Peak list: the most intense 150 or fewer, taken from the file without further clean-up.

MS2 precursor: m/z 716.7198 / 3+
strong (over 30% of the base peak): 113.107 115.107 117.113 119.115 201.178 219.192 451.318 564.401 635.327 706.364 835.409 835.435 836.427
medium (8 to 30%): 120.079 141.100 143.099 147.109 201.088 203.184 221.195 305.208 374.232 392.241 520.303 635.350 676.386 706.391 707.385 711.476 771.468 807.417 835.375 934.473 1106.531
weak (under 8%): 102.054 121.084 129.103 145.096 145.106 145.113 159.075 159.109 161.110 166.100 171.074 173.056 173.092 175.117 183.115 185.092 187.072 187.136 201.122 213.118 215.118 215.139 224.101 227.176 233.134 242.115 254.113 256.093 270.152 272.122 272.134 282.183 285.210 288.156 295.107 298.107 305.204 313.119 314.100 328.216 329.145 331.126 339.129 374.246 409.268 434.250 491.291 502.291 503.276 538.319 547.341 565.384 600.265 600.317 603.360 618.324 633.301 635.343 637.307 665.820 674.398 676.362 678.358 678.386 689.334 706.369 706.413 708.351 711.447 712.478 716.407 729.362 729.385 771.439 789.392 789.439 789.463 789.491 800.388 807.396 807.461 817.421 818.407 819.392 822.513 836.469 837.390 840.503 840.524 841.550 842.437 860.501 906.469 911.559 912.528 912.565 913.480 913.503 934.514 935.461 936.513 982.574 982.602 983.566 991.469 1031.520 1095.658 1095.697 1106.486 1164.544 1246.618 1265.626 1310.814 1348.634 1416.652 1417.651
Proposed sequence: [+304.2054]-EIEIAEQEMPALMALR
Probability correct: 90%
Competing matches: none
Modifications: an iTRAQ 8-plex tag on the N-terminus
Monoisotopic mass: 2147.1273 Da
Precursor mass error: +4.8 ppm
Bonds covered: 11 of 15
From protein: S-adenosyl-L-homocysteine hydrolase NAD binding domain-containing protein (AHCYL2, A0ABI7WU73)
Organism: Felis catus
Order taken from the database: E6-Q7, L12-L15
Marked peaks: 175.117 y1, 603.360 y5, 674.398 y6, 771.468 y7, 1031.520 y9, 434.250 b1, 547.341 b2, 676.386 b3, 789.463 b4, 860.501 b5, 1246.618 b8, 102.054 imm. E, 113.107 tag reporter, 115.107 tag reporter, 117.113 tag reporter, 119.115 tag reporter

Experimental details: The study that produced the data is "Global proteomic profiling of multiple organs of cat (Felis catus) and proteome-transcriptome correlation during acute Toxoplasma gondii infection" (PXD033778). The sample derives from Felis catus. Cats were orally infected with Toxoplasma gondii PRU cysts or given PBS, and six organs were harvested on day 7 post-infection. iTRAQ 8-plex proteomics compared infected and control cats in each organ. Conditions of this sample: time: 7 days post-infection. Peptides were produced with trypsin as the protease. The instrument used was TripleTOF 5600.